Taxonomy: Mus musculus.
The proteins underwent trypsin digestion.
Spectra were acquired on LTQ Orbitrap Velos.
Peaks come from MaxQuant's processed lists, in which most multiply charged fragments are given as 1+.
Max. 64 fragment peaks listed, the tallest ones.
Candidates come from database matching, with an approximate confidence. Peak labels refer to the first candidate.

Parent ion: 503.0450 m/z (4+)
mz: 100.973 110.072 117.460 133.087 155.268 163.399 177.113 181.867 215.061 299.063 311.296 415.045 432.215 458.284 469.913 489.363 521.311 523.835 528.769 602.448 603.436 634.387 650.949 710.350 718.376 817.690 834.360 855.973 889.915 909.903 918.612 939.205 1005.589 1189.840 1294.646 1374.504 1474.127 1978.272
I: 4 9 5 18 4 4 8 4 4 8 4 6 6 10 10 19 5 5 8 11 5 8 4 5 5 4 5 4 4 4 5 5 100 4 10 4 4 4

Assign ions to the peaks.
y2 +LK(tmt) (489.363); y3 +I (602.448); y9²⁺ (634.387); b2 +(tmt)-LD (458.284); b7²⁺ (528.769); b9 +TH (1294.646); b9³⁺ (432.215); b10³⁺ +L (469.913); Imm-H (110.072)

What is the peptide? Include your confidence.
(tmt)-LDFHAQDTHLILK(tmt)
Probability correct: 99%

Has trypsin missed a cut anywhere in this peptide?
Count: 0.

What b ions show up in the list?
b2, b7, b9 and b10.

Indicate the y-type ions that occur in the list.
y2, y3 and y9.